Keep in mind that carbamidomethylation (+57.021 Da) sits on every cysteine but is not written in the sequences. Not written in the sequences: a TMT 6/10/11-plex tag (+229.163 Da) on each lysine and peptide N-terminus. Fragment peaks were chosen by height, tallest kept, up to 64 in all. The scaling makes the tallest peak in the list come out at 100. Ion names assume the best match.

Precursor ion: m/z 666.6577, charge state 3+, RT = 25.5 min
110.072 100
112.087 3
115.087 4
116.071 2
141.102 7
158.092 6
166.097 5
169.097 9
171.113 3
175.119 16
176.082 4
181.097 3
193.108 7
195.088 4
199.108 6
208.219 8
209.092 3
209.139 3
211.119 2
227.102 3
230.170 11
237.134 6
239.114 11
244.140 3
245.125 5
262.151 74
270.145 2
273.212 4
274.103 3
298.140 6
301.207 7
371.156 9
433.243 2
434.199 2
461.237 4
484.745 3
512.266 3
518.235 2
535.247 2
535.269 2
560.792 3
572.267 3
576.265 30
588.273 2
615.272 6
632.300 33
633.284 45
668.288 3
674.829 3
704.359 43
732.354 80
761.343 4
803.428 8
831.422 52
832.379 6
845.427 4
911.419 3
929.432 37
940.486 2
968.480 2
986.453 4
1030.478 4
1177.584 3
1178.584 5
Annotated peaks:
mz,ion
110.072,Imm-H
732.354,b(5)
262.151,y(2)
831.422,b(6)
633.284,b(4)
704.359,a(5)
929.432,y(9)
632.300,y(6)
576.265,b(3)
175.119,y(1)
230.170,cleaved tag
239.114,int(HT)
371.156,int(PTGD)
169.097,int(PA)
803.428,a(6)
141.102,int(PA-CO)
301.207,b(1)
158.092,y(1)-NH3
298.140,int(PAE)
615.272,b(4)-H2O
832.379,y(8)
237.134,int(VH)
199.108,int(TP)
245.125,y(2)-NH3
761.343,y(7)
1030.478,y(10)
273.212,a(1)
461.237,b(2)
112.087,Imm-R-NH3
209.139,int(VH-CO)
674.829,b(11)-H2O++
484.745,b(7)++
209.092,y(4)-NH3++
244.140,y(2)-H2O
181.097,int(TP-H2O)
911.419,y(9)-H2O
227.102,int(EP)
171.113,int(TP-CO)
274.103,int(TGD)
535.269,b(8)++
535.247,y(5)
270.145,int(TPA)
433.243,a(2)
434.199,y(4)
968.480,b(7)
211.119,int(HT-CO)
940.486,a(7)
Peptide call: ACDGVVHTPAEPTGDSR (prob. 99%)
Mods: only the fixed ones | Precursor error: +1.9 ppm | Source protein: Uncharacterized protein C2orf72 (C2orf72, A6NCS6)

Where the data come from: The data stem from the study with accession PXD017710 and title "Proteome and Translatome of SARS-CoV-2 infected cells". This one is from Homo sapiens. The enzyme used for digestion was trypsin. The measurements used Q Exactive HF as the mass spectrometer and HCD for fragmentation.